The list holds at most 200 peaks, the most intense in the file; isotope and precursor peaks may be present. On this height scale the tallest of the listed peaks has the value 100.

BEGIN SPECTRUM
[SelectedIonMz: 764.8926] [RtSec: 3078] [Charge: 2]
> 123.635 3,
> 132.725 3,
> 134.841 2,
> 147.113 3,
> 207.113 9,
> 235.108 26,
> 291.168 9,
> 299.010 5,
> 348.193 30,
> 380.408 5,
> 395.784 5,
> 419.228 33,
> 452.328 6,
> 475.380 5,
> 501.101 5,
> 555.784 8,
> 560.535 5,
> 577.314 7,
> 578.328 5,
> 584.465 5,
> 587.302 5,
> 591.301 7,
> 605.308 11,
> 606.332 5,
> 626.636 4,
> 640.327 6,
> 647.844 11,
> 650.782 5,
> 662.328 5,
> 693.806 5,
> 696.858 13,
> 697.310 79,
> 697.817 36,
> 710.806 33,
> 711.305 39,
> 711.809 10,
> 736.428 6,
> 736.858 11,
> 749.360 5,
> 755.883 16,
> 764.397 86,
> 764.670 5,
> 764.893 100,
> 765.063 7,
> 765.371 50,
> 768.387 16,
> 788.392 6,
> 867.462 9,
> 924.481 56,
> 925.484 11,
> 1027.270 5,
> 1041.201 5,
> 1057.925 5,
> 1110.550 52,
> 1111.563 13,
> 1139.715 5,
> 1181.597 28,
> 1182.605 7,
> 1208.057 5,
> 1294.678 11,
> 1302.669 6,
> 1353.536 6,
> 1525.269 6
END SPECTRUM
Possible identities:
1. SFLAWGVQTFTSGK (secure, 99%)
Mods: none
Molecular formula: C72H105N17O20
Share of listed intensity explained: 48%
Bonds covered: 9 of 13
Observed mass: 1527.771 Da
Residues the ladder does not order: S1-F2, T9-T11, S12-G13
Peaks accounted for: 147.113 -> y1 | 207.113 -> a2 | 235.108 -> b2 | 291.168 -> y3 | 348.193 -> b3 | 419.228 -> b4 | 555.784 -> y10++ | 577.314 -> a5 | 587.302 -> b5-H2O | 591.301 -> y11++ | 605.308 -> b5 | 640.327 -> y6 | 647.844 -> y12++ | 662.328 -> b6 | 755.883 -> prec-H2O++ | 764.893 -> prec++ | 768.387 -> y7 | 867.462 -> y8 | 924.481 -> y9 | 925.484 -> y9 isotope | 1110.550 -> y10 | 1181.597 -> y11 | 1182.605 -> y11 isotope | 1294.678 -> y12

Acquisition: Sample details: run type: standard. The data were collected using HCD fragmentation. Material: synthetic peptides.